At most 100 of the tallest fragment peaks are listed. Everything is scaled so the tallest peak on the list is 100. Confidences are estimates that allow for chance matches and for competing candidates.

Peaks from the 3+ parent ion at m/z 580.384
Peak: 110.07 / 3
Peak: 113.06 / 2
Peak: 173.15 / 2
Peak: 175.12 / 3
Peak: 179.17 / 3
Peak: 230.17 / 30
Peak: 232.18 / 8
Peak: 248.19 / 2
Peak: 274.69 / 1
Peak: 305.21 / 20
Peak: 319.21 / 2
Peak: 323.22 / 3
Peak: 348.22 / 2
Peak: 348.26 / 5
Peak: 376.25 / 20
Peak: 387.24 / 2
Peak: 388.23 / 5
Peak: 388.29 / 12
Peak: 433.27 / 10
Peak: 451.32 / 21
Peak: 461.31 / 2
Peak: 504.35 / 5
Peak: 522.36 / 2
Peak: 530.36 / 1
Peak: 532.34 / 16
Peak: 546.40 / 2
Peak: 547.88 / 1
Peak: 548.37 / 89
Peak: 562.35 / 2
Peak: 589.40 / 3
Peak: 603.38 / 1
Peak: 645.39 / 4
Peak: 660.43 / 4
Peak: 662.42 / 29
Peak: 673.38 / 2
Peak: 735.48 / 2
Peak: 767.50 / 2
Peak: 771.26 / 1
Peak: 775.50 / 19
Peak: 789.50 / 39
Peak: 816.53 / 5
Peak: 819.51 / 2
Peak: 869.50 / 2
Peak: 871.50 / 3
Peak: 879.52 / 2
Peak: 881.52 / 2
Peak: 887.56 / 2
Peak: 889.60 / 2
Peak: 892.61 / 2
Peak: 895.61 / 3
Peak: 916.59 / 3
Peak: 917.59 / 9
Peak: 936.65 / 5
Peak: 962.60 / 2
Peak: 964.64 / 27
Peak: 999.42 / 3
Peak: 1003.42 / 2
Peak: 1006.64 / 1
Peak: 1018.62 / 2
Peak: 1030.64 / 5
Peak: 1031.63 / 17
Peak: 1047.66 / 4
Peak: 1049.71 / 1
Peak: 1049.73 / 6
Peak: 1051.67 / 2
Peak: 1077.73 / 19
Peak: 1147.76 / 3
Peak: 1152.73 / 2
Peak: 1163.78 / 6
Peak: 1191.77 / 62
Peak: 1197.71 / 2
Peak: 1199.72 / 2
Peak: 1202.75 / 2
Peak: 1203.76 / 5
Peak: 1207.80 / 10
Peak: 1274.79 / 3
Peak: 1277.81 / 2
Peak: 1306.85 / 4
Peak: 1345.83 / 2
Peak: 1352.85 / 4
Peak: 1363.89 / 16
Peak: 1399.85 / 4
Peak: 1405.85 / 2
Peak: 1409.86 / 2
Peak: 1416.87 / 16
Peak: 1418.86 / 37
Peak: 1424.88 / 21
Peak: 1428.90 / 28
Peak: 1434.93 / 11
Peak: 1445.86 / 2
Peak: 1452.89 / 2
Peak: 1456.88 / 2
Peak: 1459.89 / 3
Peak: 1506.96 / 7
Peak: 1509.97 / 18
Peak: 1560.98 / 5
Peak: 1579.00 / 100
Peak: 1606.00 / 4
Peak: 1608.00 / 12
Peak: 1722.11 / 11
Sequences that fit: {"[TMTpro]-AGVK[TMTpro]INPK[TMTpro]": 0.99}
Modifications: a TMTpro tag on the N-terminus, a TMTpro tag on K4 and a TMTpro tag on K8
Elemental formula: C61[13C]21H142N14[15N]6O19
Monoisotopic mass: 1738.1287 Da
Explained intensity: 43%
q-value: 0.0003
From protein: Glutamate dehydrogenase 1, mitochondrial (Glud1, P26443)
Protein positions: 184-191
Species: Mus musculus
Measured neutral mass: 1738.130 Da
Ion assignments:
274.69 → y2 2+
305.21 → whole tag
348.26 → a1
376.25 → b1
433.27 → b2
451.32 → y1
504.35 → a3
530.36 → b5-H2O 2+
532.34 → b3
548.37 → y2
589.40 → GVK[TMTpro] internal
645.39 → y3-NH3
660.43 → K[TMTpro]IN internal
662.42 → y3
775.50 → y4
936.65 → a4
964.64 → b4
1049.73 → a5
1077.73 → b5
1163.78 → a6
1191.77 → b6
1207.80 → y5
1363.89 → y7

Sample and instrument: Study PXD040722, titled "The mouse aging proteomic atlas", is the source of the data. The sample under study is from Mus musculus. Sample conditions: strain: C57BL/6J; genotype: wild type; mixed in run: ages 6, 15, 24 and 30 months. The proteins were cleaved with trypsin. The experiment used Orbitrap Fusion Lumos as its mass spectrometer.